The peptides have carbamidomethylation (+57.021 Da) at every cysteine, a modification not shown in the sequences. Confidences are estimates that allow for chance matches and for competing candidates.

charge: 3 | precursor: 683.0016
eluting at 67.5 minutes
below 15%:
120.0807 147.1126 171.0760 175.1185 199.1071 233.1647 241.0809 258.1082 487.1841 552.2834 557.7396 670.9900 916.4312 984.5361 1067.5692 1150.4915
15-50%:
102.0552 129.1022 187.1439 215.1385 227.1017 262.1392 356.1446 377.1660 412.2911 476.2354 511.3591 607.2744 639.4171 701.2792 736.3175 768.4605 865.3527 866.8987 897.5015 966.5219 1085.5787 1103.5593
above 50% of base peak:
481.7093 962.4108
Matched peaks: 147.1126 = y1 +K; 262.1392 = y2 +D; 377.1660 = y3 +D; 476.2354 = y4 +V; 607.2744 = y5 +M; 736.3175 = y6 +E; 865.3527 = y7 +E; 962.4108 = y8 +P; 481.7093 = y8++; 1150.4915 = y10 +ST; 412.2911 = b4; 511.3591 = b5 +V; 639.4171 = b6 +Q; 768.4605 = b7 +E; 897.5015 = b8 +E; 984.5361 = b9 +S; 1085.5787 = b10 +T; 129.1022 = y1-H2O; 966.5219 = b9-H2O; 1067.5692 = b10-H2O; 199.1071 = internal TP; 227.1017 = internal PE; 258.1082 = internal QE; 356.1446 = internal PEE; 487.1841 = internal PEEM; 701.2792 = internal PEEMVD; 102.0552 = Imm-E
Sequence: KGLLVQEESTPEEMVDDK, 99%
Formula: C86H143N21O34S; Precursor mass error: +0.1 ppm; Matched intensity: 79%; Backbone bonds with an ion: 14 of 17; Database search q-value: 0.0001; Measured neutral mass: 2045.983 Da; Residues whose order the peaks leave open: K1-L4

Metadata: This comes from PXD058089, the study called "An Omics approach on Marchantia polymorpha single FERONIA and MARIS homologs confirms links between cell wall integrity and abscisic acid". The analysed material came from Marchantia polymorpha. Recorded for this sample: run type: fraction series; material: thallus with rhizoids; pooled conditions: Tak-1, Tak-2, Mpfer-1, Mpmri-1; extract: strong cation exchange fractionation; fraction: SCX fraction 7. Digest: trypsin. Mass spectrometer Q Exactive Plus, fragmentation HCD.